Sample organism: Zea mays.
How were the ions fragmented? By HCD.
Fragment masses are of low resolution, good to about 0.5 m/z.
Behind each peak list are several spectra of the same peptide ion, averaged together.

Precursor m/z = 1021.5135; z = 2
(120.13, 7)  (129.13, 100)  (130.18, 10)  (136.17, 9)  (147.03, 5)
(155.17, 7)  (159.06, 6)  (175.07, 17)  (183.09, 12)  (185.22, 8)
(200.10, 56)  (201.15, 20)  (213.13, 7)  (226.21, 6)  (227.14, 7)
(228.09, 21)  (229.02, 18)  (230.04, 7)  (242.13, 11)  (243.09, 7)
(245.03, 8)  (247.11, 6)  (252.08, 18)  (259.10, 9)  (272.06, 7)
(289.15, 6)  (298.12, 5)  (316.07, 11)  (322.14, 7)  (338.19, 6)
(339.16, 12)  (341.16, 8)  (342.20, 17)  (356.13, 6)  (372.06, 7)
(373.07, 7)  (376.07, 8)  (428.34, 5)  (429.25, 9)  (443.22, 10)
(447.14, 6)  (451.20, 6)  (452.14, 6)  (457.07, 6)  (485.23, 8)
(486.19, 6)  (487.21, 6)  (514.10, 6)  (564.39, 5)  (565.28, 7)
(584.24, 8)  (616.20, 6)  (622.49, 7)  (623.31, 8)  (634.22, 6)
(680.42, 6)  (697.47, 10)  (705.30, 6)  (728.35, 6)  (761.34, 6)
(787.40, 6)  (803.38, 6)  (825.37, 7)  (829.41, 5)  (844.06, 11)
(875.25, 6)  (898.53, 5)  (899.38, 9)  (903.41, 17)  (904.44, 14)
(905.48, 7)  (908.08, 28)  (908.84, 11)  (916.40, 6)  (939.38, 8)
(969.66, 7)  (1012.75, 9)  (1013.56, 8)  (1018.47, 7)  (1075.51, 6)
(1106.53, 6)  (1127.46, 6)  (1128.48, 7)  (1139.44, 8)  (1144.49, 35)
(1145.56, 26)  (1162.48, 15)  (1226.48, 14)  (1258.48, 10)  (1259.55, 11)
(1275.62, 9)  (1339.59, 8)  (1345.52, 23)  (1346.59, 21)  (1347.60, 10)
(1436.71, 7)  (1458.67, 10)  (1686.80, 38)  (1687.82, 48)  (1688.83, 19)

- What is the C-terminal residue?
  Arginine, symbol R.

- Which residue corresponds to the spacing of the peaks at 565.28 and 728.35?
  Observed difference: 163.07. Matching residue: tyrosine (Y). Residue mass: 163.06.

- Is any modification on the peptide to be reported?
  No modification to report.

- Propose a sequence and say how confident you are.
  * NLKPMISNPMSTYNLYR - 0.99

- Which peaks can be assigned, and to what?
  136.17: immonium Y, 175.07: y1+, 200.10: a2+, 228.09: b2+, 339.16: b3-NH3+, 356.13: b3+, 451.20: y3+, 565.28: y4+, 584.24: b5+, 680.42: b6-NH3+, 697.47: b6+, 728.35: y5+, 829.41: y6+, 844.06: y14++ or b15-H2O++, 898.53: b8+, 899.38: y7-NH3+, 908.08: y15++, 916.40: y7+, 1012.75: precursor-H2O++, 1127.46: y9-NH3+, 1144.49: y9+, 1145.56: y9+ isotope, 1258.48: y10+, 1345.52: y11+, 1346.59: y11+ isotope, 1458.67: y12+, 1686.80: y14+, 1687.82: b15-NH3+, 1688.83: b15-NH3+ isotope